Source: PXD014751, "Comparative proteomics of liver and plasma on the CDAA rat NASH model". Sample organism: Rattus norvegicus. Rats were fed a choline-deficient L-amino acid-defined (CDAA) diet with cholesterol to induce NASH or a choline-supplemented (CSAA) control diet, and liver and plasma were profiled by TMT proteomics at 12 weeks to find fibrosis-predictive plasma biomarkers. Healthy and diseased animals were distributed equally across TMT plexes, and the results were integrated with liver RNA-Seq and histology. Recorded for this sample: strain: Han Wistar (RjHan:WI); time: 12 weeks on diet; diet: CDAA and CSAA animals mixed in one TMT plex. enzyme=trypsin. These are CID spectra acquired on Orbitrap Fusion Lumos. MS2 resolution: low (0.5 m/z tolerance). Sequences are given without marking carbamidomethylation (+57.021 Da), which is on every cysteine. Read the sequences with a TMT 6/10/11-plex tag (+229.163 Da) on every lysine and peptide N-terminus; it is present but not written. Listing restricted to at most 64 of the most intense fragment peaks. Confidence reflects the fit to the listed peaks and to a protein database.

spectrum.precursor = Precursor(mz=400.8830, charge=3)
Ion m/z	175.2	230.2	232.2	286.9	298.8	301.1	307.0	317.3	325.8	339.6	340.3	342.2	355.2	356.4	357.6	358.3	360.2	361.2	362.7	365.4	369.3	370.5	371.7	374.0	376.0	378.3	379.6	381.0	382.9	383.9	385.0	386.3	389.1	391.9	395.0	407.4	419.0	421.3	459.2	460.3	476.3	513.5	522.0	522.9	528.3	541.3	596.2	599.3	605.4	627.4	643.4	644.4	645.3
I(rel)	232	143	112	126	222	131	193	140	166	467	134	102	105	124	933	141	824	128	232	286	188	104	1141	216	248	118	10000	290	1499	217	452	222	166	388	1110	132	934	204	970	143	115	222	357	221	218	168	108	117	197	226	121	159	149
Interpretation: VM[+15.9949]EHVQGR
Confidence: 99%
Elemental formula: C47[13C]4H86N15[15N]O15S
Theoretical neutral mass: 1199.6284 Da
Mass error: -1.0 ppm
Matched intensity: 19%
Backbone bonds with an ion: 4 of 7
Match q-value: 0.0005
Source protein: Acyl-CoA dehydrogenase family member 11 (Acad11, B3DMA2)
Species: Rattus norvegicus
Measured neutral mass: 1199.627 Da
Peptide ends: one end was not made by the enzyme
Peak labels: {"175.2": "y1", "298.8": "y5++", "360.2": "y3", "361.2": "y3 iso1", "371.7": "b4++", "395.0": "prec-H2O+++", "421.3": "b5++", "459.2": "y4", "460.3": "y4 iso1"}